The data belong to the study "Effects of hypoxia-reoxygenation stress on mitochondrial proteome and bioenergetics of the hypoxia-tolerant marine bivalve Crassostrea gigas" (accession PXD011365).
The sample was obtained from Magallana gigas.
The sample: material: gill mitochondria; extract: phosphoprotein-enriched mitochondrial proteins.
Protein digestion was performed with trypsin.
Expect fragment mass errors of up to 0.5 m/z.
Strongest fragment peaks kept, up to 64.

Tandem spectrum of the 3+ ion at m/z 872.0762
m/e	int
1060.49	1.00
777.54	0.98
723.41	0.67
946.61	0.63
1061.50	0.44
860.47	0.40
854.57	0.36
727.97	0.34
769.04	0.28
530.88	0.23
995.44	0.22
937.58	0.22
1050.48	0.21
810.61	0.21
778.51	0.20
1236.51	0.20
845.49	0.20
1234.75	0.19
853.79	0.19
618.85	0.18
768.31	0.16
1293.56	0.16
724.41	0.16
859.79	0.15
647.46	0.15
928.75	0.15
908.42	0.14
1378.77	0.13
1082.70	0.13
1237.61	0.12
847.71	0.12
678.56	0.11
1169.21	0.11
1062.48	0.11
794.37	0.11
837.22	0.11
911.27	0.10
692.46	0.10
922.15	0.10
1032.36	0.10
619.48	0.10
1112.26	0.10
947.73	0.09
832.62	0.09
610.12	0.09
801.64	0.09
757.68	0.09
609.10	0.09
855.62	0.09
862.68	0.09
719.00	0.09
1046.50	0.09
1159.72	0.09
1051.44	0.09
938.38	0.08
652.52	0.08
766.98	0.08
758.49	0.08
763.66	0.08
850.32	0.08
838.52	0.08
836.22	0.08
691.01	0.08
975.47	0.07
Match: GRGEVSFIEASTSGPGSSNAPSFNMK
Confidence: strong
Mods: none
Formula: C110H172N32O40S
Monoisotopic mass: 2613.2129 Da
Matched intensity: 35%
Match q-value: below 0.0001
Annotation:
m/z 618.85: y(12)²⁺
m/z 647.46: y(13)²⁺
m/z 691.01: y(14)²⁺
m/z 723.41: y(6)
m/z 724.41: y(6)+i
m/z 766.98: b(16)²⁺
m/z 794.37: y(7)
m/z 810.61: b(17)²⁺
m/z 853.79: b(18)²⁺
m/z 908.42: y(8)
m/z 937.58: b(20)-H2O²⁺
m/z 946.61: b(20)²⁺
m/z 975.47: b(9)
m/z 995.44: y(9)
m/z 1046.50: b(10)
m/z 1112.26: b(23)²⁺
m/z 1169.21: b(24)²⁺
m/z 1234.75: b(25)²⁺
m/z 1236.51: y(12)
m/z 1237.61: y(12)+i
m/z 1293.56: y(13)
m/z 1378.77: b(14)